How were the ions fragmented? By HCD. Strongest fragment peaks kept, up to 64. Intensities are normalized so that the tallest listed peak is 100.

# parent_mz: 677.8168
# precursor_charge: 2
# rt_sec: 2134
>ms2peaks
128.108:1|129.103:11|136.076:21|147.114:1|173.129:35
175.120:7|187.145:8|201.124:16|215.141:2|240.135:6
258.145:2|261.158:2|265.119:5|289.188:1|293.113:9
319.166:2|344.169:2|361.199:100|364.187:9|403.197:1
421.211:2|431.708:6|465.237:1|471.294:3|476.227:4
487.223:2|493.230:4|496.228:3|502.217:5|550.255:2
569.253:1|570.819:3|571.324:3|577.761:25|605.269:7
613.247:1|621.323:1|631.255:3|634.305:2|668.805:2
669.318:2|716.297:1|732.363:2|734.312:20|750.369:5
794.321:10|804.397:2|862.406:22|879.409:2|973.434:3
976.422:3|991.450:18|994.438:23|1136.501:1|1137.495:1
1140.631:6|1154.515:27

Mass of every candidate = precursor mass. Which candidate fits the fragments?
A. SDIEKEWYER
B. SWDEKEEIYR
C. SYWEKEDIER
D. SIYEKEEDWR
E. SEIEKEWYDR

SIYEKEEDWR, listed as D.

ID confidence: very high, 99%
What each peak is:
mz,ion
361.199,y2
173.129,a2
1154.515,y8
577.761,y8++
994.438,b8
862.406,y6
136.076,imm(Y)
734.312,y5
991.450,y7
201.124,b2
293.113,internal YE
364.187,b3
605.269,y4
175.120,y1
431.708,y6++
240.135,internal EK-H2O
502.217,internal KEED
265.119,internal YE-CO
750.369,b6
493.230,b4
476.227,y3
973.434,y7-H2O
496.228,y7++
976.422,b8-H2O
421.211,internal YEK
487.223,y7-H2O++
634.305,y9++
258.145,internal EK
344.169,y2-NH3
879.409,b7
550.255,internal YEKE
732.363,b6-H2O
1137.495,y8-NH3
465.237,a4
621.323,b5
569.253,y8-NH3++
1136.501,y8-H2O
403.197,internal YEK-H2O
716.297,y5-H2O